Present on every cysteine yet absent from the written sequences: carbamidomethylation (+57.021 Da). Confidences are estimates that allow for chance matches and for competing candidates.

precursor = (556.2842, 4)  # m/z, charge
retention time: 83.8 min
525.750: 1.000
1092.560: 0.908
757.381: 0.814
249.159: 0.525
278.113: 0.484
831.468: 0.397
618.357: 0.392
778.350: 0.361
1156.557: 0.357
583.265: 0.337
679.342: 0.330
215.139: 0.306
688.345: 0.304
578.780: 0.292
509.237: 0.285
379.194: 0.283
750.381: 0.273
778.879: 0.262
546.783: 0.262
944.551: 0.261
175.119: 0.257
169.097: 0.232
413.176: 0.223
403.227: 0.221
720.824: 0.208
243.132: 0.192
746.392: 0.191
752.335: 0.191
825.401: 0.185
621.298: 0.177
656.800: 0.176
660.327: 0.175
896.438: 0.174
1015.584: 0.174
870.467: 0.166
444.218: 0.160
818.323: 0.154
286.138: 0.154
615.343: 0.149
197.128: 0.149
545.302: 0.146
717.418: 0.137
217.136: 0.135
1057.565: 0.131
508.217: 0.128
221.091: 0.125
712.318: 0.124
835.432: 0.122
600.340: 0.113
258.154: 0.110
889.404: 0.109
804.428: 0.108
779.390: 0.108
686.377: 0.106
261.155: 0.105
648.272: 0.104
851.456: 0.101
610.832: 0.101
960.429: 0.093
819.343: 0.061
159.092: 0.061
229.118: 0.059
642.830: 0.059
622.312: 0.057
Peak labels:
  175.119 y1
  508.217 y4
  621.298 y5
  752.335 y6
  889.404 y7
  960.429 y8
  1156.557 y10
  578.780 y10++
  642.830 y11++
  258.154 y2-CH4SO
  444.218 y4-CH4SO
  688.345 y6-CH4SO
  825.401 y7-CH4SO
  896.438 y8-CH4SO
  1092.560 y10-CH4SO
  546.783 y10-CH4SO++
  610.832 y11-CH4SO++
  249.159 a2
Call: IYGGYIGDVKPVAHMIGEM(+15.99)R
Assignment confidence: fairly high
Formula: C99H156N26O28S2; Mass error: +2.4 ppm; Backbone bonds with an ion: 8 of 19; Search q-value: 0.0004; Protein match: THD domain-containing protein (MEDL_58070, A0A8S3UIX5); Protein positions: 64-83; Organism: Mytilus edulis; Observed mass: 2221.108 Da; Order not shown by the fragments: I1-V9, P11-V12, G17-M19

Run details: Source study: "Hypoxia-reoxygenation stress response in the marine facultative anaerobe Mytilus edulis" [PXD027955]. The sample material stems from Mytilus edulis. Sample conditions: material: digestive gland mitochondria; extract: phosphoprotein enrichment; treatment: normoxic control. Digest: trypsin. Measurements were performed with Q Exactive as the instrument.